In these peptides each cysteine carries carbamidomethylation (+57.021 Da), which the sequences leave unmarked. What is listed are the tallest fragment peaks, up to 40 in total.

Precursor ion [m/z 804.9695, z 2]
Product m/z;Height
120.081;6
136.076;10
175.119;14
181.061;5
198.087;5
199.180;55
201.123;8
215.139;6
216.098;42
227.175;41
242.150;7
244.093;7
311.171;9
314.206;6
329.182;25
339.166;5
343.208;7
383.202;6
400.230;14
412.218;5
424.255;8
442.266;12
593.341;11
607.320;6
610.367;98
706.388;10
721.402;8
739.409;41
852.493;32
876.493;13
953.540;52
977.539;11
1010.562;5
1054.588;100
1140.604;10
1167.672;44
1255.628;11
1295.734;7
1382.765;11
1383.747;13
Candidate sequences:
1) LLSQLTTLEPLGPAR [99%]
PTMs: none | Precursor error: -0.1 ppm | Explained intensity: 85% | Cleavages seen: 11 of 14 | Measured neutral mass: 1607.924 Da | Order not fixed by the main ion series: P10-L11, P13-A14
Peak annotations: 175.12: y1; 198.09: int(SQ-H2O); 199.18: a2; 201.12: int(LS); 215.14: int(LT); 216.10: int(SQ); 227.18: b2; 242.15: int(QL); 311.17: int(LSQ-H2O); 314.21: b3; 329.18: int(LSQ); 343.21: y3; 383.20: y4-NH3; 400.23: y4; 424.26: b4-H2O; 442.27: b4; 593.34: y6-NH3; 610.37: y6; 721.40: y7-H2O; 739.41: y7; 852.49: y8; 953.54: y9; 1054.59: y10; 1167.67: y11; 1295.73: y12; 1382.77: y13

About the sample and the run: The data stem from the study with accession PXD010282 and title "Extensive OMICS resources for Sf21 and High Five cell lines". The study covers Spodoptera frugiperda and Trichoplusia ni. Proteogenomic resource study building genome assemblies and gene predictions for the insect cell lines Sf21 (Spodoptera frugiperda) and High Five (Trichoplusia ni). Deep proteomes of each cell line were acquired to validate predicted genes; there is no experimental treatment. The digesting enzyme was trypsin. Note that fragments of known charge are reported as if singly charged.